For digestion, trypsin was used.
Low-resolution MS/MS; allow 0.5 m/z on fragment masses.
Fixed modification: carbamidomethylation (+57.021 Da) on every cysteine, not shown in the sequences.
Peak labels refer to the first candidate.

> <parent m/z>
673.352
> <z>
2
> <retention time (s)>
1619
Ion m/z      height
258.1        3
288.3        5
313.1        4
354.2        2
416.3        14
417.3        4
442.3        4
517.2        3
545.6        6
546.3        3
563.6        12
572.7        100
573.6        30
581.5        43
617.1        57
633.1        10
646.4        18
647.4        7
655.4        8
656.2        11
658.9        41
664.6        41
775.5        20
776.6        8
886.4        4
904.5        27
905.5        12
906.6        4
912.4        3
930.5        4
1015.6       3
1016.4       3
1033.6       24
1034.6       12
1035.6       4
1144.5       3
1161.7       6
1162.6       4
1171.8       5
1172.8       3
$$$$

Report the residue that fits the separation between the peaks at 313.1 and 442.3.
The step is 129.2; glutamate (E) has residue mass 129.0 and matches it.

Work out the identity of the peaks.
288.3,y2 +LR
416.3,y3 +K
545.6,y4 +E
646.4,y5 +T
775.5,y6 +E
904.5,y7 +E
1033.6,y8 +E
1161.7,y9 +Q
581.5,y9(2+)
617.1,y10(2+) +A
313.1,b3 +LAQ
442.3,b4 +E
930.5,b8
1171.8,b10 +KL
1015.6,y8-18
1144.5,y9-17
912.4,b8-18
664.6,precursor-18(2+)
417.3,y3 iso1
647.4,y5 iso1
776.6,y6 iso1
905.5,y7 iso1
1034.6,y8 iso1
1162.6,y9 iso1
1172.8,b10 iso1

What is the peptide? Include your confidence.
LAQEEETEKLR
Conf.: very strong